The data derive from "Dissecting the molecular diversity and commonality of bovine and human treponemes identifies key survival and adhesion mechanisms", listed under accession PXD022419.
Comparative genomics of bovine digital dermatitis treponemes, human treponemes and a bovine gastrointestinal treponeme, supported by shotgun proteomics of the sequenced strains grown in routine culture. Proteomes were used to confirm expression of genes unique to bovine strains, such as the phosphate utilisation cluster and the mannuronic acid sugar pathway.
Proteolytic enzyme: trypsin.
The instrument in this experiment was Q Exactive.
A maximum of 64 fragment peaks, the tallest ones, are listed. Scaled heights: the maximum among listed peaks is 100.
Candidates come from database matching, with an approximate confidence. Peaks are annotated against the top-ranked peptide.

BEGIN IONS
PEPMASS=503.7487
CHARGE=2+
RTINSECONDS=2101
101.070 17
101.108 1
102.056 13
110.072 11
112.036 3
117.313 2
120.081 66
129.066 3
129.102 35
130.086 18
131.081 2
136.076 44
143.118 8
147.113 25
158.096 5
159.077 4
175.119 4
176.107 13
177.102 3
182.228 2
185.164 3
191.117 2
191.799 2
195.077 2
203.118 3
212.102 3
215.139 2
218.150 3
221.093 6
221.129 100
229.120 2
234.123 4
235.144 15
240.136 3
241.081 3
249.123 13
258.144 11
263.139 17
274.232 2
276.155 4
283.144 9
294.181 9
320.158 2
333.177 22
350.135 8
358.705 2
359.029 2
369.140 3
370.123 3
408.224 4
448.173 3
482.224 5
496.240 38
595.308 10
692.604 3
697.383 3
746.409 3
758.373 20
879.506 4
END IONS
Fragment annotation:
- y1, 147.113
- y2, 276.155
- y3, 333.177
- y4, 496.240
- y5, 595.308
- y6, 758.373
- b2, 249.123
- y1-H2O, 129.102
- y1-NH3, 130.086
- y2-H2O, 258.144
- a2, 221.129
- YG internal, 221.093
- YV-CO internal, 235.144
- YV internal, 263.139
- VYG internal, 320.158
- YGE internal, 350.135
- imm(K), 101.108
- imm(E), 102.056
- imm(F), 120.081
- imm(Y), 136.076
Candidate peptides:
- TFYVYGEK - 0.99
Modifications: none; Share of listed intensity explained: 74%; Backbone bonds with an ion: 6 of 7; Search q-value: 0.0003; Source protein: NHL repeat-containing protein (TPE_1926, S5ZVR2); Precursor neutral mass: 1005.483 Da; Residues the ladder does not order: T1-F2